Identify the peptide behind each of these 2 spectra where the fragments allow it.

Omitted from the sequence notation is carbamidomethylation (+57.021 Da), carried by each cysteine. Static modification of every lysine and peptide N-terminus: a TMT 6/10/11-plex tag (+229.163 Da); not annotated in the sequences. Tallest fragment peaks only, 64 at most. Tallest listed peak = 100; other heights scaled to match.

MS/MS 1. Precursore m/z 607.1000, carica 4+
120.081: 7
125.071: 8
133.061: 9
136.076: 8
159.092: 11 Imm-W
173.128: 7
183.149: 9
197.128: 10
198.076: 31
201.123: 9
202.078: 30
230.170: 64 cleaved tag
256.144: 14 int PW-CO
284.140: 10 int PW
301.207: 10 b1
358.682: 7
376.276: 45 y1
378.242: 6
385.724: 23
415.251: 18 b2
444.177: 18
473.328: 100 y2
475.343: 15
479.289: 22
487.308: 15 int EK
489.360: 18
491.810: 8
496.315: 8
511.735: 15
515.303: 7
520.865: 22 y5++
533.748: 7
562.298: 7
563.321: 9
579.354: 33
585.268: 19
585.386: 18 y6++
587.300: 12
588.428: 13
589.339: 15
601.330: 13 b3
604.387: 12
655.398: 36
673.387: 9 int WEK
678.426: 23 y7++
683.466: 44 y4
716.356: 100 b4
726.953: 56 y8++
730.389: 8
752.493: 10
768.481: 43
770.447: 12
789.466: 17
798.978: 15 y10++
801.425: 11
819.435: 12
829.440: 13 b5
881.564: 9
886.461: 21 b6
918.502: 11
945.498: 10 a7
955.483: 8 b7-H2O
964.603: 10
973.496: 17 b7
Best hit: ANWDLGSPWEKPLPK
Probability: 50%
Could also be: ANWDIGSPWEKPLPK, 50%
These differ only by I and L, which have the same mass.
Observed mass: 2424.371 Da

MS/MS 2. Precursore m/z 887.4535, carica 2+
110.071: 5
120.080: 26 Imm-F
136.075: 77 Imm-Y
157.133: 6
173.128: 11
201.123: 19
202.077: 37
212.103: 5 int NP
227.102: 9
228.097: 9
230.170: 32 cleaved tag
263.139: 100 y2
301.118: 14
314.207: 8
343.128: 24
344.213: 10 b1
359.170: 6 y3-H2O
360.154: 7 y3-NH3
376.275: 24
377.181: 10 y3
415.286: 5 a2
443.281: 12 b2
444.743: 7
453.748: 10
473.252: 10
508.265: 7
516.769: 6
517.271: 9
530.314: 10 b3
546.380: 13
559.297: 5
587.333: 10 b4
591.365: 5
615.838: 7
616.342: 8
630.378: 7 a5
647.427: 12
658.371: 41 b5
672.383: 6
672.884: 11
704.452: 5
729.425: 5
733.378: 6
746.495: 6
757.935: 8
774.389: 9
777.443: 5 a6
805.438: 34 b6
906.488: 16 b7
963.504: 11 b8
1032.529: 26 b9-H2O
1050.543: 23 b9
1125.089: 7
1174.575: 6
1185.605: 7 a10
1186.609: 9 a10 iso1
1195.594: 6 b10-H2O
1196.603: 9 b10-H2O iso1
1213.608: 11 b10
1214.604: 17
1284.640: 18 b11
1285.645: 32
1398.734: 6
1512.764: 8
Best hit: NVSGAFTGSYAINPF
Probability: 65%
Could also be: NVSGAFTGSYALNPF, 30%
These differ only by I and L, which have the same mass.
Observed mass: 1772.892 Da

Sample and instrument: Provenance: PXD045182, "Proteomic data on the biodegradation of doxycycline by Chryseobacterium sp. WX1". Sample origin: Chryseobacterium sp. P567. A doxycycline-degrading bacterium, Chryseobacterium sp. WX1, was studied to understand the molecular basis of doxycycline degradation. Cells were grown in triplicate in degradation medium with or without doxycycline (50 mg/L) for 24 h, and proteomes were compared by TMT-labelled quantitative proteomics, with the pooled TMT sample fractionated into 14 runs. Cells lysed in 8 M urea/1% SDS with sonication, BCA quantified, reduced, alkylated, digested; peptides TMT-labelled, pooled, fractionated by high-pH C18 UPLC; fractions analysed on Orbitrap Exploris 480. Conditions of this sample: strain: WX1; material: cells; time: 24 h; medium: doxycycline degradation medium. enzyme=trypsin. Note that the data were acquired on Orbitrap Exploris 480 with HCD fragmentation.